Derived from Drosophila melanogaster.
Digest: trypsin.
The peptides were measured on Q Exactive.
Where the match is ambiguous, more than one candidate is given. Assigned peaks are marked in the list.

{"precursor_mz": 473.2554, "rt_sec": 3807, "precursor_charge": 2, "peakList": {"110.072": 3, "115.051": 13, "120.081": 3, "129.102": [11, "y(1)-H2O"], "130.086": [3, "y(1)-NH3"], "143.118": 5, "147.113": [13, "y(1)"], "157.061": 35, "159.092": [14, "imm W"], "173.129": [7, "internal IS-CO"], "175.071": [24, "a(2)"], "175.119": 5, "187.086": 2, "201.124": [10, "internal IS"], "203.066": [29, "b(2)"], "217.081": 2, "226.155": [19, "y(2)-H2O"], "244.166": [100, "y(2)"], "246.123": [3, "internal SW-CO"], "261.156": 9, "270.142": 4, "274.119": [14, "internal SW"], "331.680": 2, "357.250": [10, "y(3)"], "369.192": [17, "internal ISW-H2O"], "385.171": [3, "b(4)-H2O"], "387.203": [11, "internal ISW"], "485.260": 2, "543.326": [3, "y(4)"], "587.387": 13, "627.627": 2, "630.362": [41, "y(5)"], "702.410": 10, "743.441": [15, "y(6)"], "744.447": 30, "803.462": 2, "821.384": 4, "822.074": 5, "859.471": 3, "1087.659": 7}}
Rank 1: SDISWLPK [99%]
Formula: C44H68N10O13
Protein match: Uncharacterized protein (CG2164, Q8IMJ2)
Location: 346-353
Taxon: Drosophila melanogaster